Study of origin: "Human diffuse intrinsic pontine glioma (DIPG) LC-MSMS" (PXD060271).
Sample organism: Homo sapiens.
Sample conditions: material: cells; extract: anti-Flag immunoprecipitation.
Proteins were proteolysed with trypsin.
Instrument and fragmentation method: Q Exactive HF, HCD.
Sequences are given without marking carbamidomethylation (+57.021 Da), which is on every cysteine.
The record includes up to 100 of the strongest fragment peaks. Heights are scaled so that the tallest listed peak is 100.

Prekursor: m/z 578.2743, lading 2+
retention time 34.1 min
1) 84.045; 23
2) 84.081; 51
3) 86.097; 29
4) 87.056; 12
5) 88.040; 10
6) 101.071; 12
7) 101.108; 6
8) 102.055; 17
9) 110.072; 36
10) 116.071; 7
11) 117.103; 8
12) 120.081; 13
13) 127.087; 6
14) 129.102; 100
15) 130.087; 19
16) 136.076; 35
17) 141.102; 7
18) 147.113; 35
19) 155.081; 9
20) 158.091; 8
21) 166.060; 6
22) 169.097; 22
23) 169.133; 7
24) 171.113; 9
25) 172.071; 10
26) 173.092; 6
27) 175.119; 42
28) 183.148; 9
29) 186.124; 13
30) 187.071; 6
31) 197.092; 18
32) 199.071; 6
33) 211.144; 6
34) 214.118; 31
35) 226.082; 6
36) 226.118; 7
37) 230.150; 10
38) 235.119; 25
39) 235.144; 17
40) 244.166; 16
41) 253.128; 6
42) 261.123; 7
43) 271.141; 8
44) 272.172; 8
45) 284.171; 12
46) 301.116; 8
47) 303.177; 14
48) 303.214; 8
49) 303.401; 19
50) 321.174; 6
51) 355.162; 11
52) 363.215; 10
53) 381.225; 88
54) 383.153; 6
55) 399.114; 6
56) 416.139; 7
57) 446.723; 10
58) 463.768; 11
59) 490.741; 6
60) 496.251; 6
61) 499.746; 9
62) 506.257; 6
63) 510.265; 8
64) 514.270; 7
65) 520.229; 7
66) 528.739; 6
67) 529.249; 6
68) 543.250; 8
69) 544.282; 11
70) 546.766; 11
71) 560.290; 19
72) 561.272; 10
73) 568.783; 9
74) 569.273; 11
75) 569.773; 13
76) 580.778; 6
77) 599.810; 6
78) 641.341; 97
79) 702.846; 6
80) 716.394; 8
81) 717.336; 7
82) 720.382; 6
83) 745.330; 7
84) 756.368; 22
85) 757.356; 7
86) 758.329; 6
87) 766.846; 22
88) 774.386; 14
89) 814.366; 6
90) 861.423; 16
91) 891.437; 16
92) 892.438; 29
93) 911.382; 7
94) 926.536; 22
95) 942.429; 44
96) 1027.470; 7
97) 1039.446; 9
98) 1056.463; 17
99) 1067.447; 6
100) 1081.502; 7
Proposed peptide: VNGEDPYPHK
Reliability: firm, 99%
Lower-ranked matches: n/a
Molecular formula: C51H74N14O17 | Calculated monoisotopic mass: 1154.5356 Da | Cleavages seen: 9 of 9 | Protein: Lysine--tRNA ligase (KARS1, Q15046) | Species: Homo sapiens | Residues whose order the peaks leave open: none
Peak labels: 147.113 -> y1, 284.171 -> y2, 381.225 -> y3, 544.282 -> y4, 641.341 -> y5, 321.174 -> y5++, 756.368 -> y6, 942.429 -> y8, 1056.463 -> y9, 528.739 -> y9++, 214.118 -> b2, 271.141 -> b3, 129.102 -> y1-H2O, 130.087 -> y1-NH3, 363.215 -> y3-H2O, 1039.446 -> y9-NH3, 520.229 -> y9-NH3++, 197.092 -> b2-NH3, 253.128 -> b3-H2O, 383.153 -> b4-NH3, 186.124 -> a2, 569.273 -> precursor-H2O++, 301.116 -> internal NGE, 416.139 -> internal NGED, 84.045 -> imm E-H2O, 84.081 -> imm K-NH3, 87.056 -> imm N, 88.040 -> imm D, 101.108 -> imm K, 102.055 -> imm E, 110.072 -> imm H, 136.076 -> imm Y, 569.773 -> precursor-H2O++ iso1